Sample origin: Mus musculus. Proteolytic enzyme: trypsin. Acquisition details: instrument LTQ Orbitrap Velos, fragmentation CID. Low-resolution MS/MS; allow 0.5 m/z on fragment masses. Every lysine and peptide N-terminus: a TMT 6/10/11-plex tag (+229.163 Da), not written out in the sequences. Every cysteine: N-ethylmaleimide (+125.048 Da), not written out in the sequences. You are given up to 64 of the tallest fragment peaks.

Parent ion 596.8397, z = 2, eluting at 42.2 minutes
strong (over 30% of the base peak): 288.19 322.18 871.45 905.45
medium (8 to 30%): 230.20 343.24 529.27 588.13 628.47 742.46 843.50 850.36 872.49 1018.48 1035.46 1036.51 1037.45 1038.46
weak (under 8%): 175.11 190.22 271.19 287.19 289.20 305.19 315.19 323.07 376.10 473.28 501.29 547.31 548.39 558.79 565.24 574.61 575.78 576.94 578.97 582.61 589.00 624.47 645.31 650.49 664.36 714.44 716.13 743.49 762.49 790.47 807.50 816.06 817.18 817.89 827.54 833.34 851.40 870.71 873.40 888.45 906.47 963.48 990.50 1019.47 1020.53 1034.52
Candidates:
- IWVNEFR, 99%
PTMs: only the fixed ones | Molecular formula: C54[13C]4H86N13[15N]O13 | Precursor error: +3.8 ppm | Explained intensity: 57% | Cleavages seen: 6 of 6 | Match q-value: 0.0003 | Protein match: Phospholipid-transporting ATPase ABCA1 (Abca1, P41233) | Residues: 1525-1531 | Organism: Mus musculus | Precursor neutral mass: 1191.665 Da
Peaks accounted for:
- 175.11: y1
- 305.19: y2-NH3
- 315.19: a1
- 322.18: y2
- 343.24: b1
- 529.27: b2
- 565.24: y4
- 588.13: prec-H2O++
- 628.47: b3
- 664.36: y5
- 742.46: b4
- 743.49: b4 isotope
- 843.50: a5
- 850.36: y6
- 851.40: y6 isotope
- 871.45: b5
- 872.49: b5 isotope
- 990.50: a6
- 1018.48: b6
- 1019.47: b6 isotope